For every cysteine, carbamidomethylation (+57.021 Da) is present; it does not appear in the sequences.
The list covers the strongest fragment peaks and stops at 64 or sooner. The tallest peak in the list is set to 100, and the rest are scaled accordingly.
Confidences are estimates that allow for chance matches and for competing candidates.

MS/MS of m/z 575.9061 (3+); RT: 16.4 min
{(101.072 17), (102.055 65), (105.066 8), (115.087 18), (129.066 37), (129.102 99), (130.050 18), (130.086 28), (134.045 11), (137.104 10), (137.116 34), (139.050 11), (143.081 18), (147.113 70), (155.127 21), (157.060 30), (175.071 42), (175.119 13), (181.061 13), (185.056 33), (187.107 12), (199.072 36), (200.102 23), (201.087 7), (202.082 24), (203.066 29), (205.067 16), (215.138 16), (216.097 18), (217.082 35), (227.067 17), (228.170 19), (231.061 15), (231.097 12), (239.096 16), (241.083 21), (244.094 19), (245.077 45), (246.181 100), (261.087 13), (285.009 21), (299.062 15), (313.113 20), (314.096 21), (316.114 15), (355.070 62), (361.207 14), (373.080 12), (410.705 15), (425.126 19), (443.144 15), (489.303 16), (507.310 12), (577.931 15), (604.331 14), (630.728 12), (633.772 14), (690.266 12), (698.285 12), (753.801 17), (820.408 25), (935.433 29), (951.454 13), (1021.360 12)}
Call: N(deam)SQEDSEDSEDKDVK
Estimated confidence: probable, 85%
Other possibilities: NSQ(deam)EDSEDSEDKDVK, outside chance, 15%
The doubt is over which residue is modified.
Calculated mass: 1724.6861 Da
Mass error: +6.0 ppm
Share of listed intensity explained: 47%
Backbone bonds with an ion: 10 of 14
Neutral mass: 1724.696 Da
Order taken from the database: N1-S2, D5-E7, S9-E10
Labelled peaks under the best match:
| m/z | ion |
|---|---|
| 246.18 | y2 |
| 129.10 | y1-H2O |
| 147.11 | y1 |
| 102.06 | imm(E) |
| 175.07 | a2 |
| 185.06 | b2-H2O |
| 935.43 | y8 |
| 203.07 | b2 |
| 130.09 | y1-NH3 |
| 820.41 | y7 |
| 314.10 | b3-NH3 |
| 313.11 | b3-H2O |
| 228.17 | y2-H2O |
| 101.07 | imm(Q) |
| 753.80 | y13-NH3²⁺ |
| 489.30 | y4 |
| 410.71 | y7²⁺ |
| 443.14 | b4-NH3 |
| 633.77 | y11²⁺ |
| 604.33 | y5 |
| 361.21 | y3 |
| 698.29 | y12²⁺ |

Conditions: Origin (species): Homo sapiens. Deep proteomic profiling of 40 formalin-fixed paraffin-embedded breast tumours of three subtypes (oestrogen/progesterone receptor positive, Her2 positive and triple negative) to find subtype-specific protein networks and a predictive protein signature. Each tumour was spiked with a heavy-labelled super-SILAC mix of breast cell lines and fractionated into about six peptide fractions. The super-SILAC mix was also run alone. Sample conditions: material: breast tumour tissue (FFPE) spiked with super-SILAC mix. Proteins were digested with trypsin. Fragmentation by HCD.